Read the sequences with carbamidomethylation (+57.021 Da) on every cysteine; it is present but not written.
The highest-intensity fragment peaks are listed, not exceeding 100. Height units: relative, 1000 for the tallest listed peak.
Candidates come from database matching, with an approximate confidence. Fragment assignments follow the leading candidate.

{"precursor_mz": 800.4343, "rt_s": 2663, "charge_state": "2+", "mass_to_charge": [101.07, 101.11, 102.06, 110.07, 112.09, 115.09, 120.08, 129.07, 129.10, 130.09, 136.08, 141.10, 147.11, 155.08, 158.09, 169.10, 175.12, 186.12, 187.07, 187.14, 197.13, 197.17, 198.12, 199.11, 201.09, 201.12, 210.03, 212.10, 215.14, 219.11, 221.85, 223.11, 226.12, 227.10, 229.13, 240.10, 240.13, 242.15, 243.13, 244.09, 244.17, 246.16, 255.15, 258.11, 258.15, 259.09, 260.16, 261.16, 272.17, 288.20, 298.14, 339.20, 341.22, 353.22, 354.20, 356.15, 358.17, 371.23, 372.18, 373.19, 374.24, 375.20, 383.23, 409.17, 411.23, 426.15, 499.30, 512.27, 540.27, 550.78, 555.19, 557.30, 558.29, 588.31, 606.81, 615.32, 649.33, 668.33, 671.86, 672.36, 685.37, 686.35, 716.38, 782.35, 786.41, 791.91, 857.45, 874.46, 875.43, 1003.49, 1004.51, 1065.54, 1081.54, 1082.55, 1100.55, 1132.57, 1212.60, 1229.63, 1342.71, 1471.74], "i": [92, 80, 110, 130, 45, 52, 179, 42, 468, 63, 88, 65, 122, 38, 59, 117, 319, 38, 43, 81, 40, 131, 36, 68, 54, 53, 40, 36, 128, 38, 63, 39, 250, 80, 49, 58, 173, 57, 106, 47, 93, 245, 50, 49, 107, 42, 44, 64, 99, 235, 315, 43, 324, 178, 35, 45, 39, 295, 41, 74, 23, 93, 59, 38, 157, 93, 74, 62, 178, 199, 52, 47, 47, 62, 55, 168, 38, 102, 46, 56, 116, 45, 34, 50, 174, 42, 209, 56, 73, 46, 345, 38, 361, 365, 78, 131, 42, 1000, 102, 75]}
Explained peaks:
| m/z | ion |
|---|---|
| 175.12 | y1 |
| 272.17 | y2 |
| 499.30 | y4 |
| 685.37 | y6 |
| 786.41 | y7 |
| 857.45 | y8 |
| 1004.51 | y9 |
| 1132.57 | y10 |
| 1229.63 | y11 |
| 615.32 | y11^2 |
| 1342.71 | y12 |
| 671.86 | y12^2 |
| 1471.74 | y13 |
| 258.15 | b2 |
| 371.23 | b3 |
| 158.09 | y1-NH3 |
| 255.15 | y2-NH3 |
| 668.33 | y6-NH3 |
| 1212.60 | y11-NH3 |
| 606.81 | y11-NH3^2 |
| 240.13 | b2-H2O |
| 353.22 | b3-H2O |
| 354.20 | b3-NH3 |
| 101.11 | a1 |
| 791.91 | precursor-NH3^2 |
| 339.20 | int LPQ |
| 373.19 | int PQF |
| 101.07 | imm(Q) |
| 102.06 | imm(E) |
| 112.09 | imm(R-NH3) |
| 120.08 | imm(F) |
| 672.36 | y12^2 13C |
Rank 1: KELPQFATGENLPR
Confidence: 0.90
PTMs: none | Theoretical neutral mass: 1598.8417 Da | Error: +7.7 ppm | Bond coverage: 11 of 13 | Organism: Homo sapiens | Order not shown by the fragments: G9-E10, N11-L12

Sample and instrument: The sample was taken from Homo sapiens. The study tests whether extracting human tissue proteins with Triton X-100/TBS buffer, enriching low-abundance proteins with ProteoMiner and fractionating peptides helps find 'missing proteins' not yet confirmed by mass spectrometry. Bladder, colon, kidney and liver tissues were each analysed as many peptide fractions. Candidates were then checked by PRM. Experimental condition: material: liver tissue; method: LC-MS/MS, Q Exactive HF. Tandem mass spectra were obtained by HCD.